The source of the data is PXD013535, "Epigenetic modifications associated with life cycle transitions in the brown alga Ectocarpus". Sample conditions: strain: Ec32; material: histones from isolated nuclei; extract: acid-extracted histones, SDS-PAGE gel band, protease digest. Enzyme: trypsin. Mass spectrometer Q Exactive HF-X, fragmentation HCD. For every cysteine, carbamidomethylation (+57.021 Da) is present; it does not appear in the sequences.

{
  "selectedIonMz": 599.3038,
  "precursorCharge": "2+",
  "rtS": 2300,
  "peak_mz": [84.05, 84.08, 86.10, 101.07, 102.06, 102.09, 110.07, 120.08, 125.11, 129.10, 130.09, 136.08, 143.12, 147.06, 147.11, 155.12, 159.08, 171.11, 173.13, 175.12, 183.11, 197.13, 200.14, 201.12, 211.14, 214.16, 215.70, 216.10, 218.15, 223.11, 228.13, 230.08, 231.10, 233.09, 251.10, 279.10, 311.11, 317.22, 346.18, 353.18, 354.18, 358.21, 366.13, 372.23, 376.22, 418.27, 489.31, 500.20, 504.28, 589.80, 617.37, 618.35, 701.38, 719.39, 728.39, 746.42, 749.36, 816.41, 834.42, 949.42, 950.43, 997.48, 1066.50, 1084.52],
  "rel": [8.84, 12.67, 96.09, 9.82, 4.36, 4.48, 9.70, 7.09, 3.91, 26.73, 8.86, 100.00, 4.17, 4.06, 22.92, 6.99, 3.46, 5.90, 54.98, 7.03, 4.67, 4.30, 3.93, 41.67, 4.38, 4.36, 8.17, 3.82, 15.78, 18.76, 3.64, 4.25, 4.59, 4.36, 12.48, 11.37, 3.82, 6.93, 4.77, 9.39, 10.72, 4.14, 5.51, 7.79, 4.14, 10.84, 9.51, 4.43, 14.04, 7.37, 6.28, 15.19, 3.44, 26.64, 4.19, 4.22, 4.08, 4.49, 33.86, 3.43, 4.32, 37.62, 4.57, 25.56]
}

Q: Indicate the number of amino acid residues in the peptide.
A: 11 residues in total.

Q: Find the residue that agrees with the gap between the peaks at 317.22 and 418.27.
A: The gap equals 101.05 and corresponds to threonine (T), which has a residue mass of 101.05.

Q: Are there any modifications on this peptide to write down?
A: No, there is none to report.

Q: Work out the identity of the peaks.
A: 136.08 is immonium Y; 86.10 is immonium L/I; 173.13 is a2; 201.12 is b2; 997.48 is y9; 834.42 is y8; 129.10 is y1-H2O; 719.39 is y7; 1084.52 is y10; 147.11 is y1; 223.11 is int. SY-CO; 218.15 is y2; 84.08 is immonium K-NH3; 251.10 is int. SY; 279.10 is int. YD; 418.27 is y4; 489.31 is y5; 130.09 is y1-NH3; 84.05 is immonium E-H2O; 317.22 is y3; 171.11 is int. VA; 366.13 is int. SYD; 346.18 is b3-H2O; 183.11 is b2-H2O; 231.10 is int. TE; 1066.50 is y10-H2O; 816.41 is y8-H2O; 233.09 is int. SY-H2O; 102.06 is immonium E; 143.12 is int. VA-CO; 200.14 is y2-H2O; 701.38 is y7-H2O

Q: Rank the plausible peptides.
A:
#1 LSYDTEATVAK (99%)

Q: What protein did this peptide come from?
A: Transaldolase (Esi_0003_0136, D7FVZ8), residues 469 to 479.